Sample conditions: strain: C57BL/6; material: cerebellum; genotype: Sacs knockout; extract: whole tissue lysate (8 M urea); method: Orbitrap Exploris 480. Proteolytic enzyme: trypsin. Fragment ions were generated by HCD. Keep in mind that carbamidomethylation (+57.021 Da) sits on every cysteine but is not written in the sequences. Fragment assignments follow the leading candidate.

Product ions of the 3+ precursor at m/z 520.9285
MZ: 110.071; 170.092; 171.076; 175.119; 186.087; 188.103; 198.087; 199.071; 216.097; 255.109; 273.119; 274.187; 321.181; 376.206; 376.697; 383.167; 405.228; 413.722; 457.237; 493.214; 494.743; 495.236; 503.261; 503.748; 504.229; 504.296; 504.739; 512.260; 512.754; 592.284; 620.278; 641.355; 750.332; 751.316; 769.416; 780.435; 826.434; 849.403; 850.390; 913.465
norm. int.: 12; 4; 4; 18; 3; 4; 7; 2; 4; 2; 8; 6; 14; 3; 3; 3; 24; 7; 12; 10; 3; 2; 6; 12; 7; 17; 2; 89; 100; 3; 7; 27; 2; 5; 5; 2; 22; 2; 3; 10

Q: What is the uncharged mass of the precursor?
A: Applying (m/z − 1.00728) × 3 yields 1559.764 Da.

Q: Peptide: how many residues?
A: A total of 13 residues.

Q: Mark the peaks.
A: 110.071 [imm H]; 175.119 [y1]; 186.087 [internal GQ]; 188.103 [internal QS-CO]; 198.087 [internal QS-H2O]; 216.097 [internal QS]; 255.109 [internal QSG-H2O]; 273.119 [internal QSG]; 274.187 [y2]; 321.181 [y5²⁺]; 376.697 [y6-NH3²⁺]; 405.228 [y3]; 413.722 [y7²⁺]; 457.237 [y8²⁺]; 504.296 [y4]; 512.260 [y9-H2O²⁺]; 512.754 [y9-NH3²⁺]; 641.355 [y5]; 769.416 [y6]; 826.434 [y7]; 913.465 [y8]

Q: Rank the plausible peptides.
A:
- EKDFQSGQHVMVR, probability 90%

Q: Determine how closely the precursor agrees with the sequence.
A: The m/z calculates to 520.9244, so the error is +7.8 ppm.